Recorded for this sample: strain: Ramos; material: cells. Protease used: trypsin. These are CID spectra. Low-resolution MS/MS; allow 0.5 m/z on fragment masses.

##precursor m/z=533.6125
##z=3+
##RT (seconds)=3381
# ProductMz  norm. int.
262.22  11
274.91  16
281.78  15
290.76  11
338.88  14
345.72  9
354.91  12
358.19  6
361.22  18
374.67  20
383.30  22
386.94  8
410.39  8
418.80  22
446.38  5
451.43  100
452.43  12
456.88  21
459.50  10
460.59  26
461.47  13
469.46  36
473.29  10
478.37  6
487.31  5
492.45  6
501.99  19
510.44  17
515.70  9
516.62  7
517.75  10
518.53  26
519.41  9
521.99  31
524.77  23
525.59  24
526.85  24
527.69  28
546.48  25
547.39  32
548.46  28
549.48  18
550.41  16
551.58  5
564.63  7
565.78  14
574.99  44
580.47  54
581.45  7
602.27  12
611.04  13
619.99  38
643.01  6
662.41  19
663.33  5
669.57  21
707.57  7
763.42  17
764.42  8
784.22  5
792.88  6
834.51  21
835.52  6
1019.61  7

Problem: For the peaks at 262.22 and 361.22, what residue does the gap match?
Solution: With a residue mass of 99.07, valine (V) matches the gap of 99.00.

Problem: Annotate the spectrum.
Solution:
451.43,y1
580.47,y2
574.99,b10 2+
619.99,y8 2+
469.46,y6 2+
547.39,b4
527.69,precursor-H2O 3+
526.85,y7 2+
383.30,y4 2+
418.80,y5 2+
834.51,b7
669.57,y9 2+
662.41,b5
361.22,b3
510.44,b9 2+
763.42,b6
611.04,y8-H2O 2+
354.91,y3 2+
452.43,y1 13C
262.22,b2
290.76,y2 2+
764.42,b6 13C
581.45,y2 13C
1019.61,b9
835.52,b7 13C
446.38,b8 2+
663.33,b5 13C

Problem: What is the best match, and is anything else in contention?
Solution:
* FNVWDTAGQEK[TMTpro] 0.99

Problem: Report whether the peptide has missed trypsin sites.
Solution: Count: 0.

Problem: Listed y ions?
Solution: y1, y2, y3, y4, y5, y6, y7, y8 and y9.